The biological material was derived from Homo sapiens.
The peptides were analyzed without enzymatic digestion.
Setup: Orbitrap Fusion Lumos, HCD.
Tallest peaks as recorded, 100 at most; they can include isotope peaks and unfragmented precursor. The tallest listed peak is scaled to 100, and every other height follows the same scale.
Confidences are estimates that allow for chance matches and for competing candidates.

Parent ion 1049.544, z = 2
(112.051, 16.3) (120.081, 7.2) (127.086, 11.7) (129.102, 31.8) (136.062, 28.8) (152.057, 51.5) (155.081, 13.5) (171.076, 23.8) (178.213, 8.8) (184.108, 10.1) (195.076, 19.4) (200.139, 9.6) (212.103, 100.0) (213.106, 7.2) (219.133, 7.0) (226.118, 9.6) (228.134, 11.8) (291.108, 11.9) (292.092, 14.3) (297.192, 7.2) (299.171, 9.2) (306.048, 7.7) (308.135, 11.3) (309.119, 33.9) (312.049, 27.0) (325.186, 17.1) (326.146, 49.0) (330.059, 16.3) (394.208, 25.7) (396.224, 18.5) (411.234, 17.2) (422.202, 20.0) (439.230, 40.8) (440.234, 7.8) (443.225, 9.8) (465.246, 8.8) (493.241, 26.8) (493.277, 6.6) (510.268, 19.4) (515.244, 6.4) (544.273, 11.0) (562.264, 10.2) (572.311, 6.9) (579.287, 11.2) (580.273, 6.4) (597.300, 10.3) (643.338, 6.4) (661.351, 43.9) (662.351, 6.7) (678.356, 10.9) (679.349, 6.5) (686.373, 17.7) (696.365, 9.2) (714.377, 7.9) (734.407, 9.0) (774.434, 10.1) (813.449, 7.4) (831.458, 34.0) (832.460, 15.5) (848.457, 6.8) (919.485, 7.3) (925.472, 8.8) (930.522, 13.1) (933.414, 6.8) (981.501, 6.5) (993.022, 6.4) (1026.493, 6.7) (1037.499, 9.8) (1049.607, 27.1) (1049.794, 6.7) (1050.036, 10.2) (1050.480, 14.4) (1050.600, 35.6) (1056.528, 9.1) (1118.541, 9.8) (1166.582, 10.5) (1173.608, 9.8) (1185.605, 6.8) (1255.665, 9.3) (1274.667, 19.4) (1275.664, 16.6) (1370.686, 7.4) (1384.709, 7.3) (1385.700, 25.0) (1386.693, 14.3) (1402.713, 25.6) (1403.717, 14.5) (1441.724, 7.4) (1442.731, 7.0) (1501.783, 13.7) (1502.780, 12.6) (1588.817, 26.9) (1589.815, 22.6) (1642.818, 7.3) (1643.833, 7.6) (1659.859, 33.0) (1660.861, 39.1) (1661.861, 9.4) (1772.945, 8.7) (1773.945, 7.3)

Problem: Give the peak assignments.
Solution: y2 219.133 | y6 661.351 | y7 774.434 | y8 831.458 | y9 930.522 | y11 1173.608 | y12 1274.667 | y13 1402.713 | y14 1501.783 | y15 1588.817 | y16 1659.859 | y17 1772.945 | b2 212.103 | b3 326.146 | b4 439.230 | b5 510.268 | b6 597.300 | b7 696.365 | b9 925.472 | y5-H2O 515.244 | y6-H2O 643.338 | y8-H2O 813.449 | y13-H2O 1384.709 | y13-NH3 1385.700 | y16-NH3 1642.818 | b2-NH3 195.076 | b3-H2O 308.135 | b3-NH3 309.119 | b4-NH3 422.202 | b5-NH3 493.241 | b6-H2O 579.287 | b6-NH3 580.273 | b7-H2O 678.356 | a2 184.108 | a4 411.234 | internal NI-CO 200.139 | internal NI 228.134 | internal NIA 299.171 | internal PNI 325.186 | internal PNIA 396.224 | internal VQTN 443.225 | b2 isotope 213.106 | b4 isotope 440.234 | y6 isotope 662.351 | y8 isotope 832.460 | y12 isotope 1275.664 | y13-NH3 isotope 1386.693 | y13 isotope 1403.717 | y14 isotope 1502.780 | y15 isotope 1589.815 | y16-NH3 isotope 1643.833 | y16 isotope 1660.861 | y16 2nd isotope 1661.861 | y17 isotope 1773.945

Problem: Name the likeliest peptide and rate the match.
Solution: NPNIASVQTNEVGLKQADTV - very strong

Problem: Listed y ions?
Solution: y2, y6, y7, y8, y9, y11, y12, y13, y14, y15, y16 and y17.

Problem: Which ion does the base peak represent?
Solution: Peak at m/z 212.103, assigned b2: the first 2 residues (NP), charge 1+.

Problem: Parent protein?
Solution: Carbamoyl-phosphate synthase [ammonia], mitochondrial (CPS1, P31327), residues 463 to 482.